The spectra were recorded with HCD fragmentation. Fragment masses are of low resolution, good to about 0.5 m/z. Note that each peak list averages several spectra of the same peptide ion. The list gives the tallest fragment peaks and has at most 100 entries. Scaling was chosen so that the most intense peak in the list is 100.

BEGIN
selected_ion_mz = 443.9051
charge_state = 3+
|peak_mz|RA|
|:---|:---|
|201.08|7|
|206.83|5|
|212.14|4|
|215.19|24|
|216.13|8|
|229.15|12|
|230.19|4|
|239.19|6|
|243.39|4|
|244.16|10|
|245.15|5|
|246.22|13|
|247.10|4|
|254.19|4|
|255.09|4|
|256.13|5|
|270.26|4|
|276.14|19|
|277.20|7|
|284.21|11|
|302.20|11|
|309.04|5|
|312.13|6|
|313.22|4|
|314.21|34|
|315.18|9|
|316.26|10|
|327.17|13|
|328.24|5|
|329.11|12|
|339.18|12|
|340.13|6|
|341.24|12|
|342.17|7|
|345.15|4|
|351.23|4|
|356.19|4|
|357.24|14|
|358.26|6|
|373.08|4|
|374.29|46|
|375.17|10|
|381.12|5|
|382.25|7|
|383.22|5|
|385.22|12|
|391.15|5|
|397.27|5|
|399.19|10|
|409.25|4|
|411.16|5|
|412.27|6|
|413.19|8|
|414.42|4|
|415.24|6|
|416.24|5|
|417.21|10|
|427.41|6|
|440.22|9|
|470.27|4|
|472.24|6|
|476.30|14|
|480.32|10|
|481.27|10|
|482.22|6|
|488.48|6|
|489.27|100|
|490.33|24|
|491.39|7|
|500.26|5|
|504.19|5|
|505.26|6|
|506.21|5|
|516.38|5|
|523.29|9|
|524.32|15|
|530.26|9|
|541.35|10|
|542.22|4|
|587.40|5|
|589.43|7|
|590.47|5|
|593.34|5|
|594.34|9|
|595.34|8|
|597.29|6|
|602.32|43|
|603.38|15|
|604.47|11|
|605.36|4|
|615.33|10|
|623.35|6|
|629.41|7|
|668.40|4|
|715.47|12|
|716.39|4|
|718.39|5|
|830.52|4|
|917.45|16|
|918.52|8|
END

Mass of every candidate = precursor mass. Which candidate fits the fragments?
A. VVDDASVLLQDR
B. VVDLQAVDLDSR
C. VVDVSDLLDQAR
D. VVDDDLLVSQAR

C - VVDVSDLLDQAR. The counts of b and y ions that match are 6 for A, 6 for B, 14 for C and 4 for D.

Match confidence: 99%
Fragment ions:
246.22	y2
374.29	y3
489.27	y4
602.32	y5
715.47	y6
830.52	y7
917.45	y8
314.21	b3
413.19	b4
500.26	b5
615.33	b6
229.15	y2-17
357.24	y3-17
375.17	y3 M+1
490.33	y4 M+1
603.38	y5 M+1
716.39	y6 M+1
918.52	y8 M+1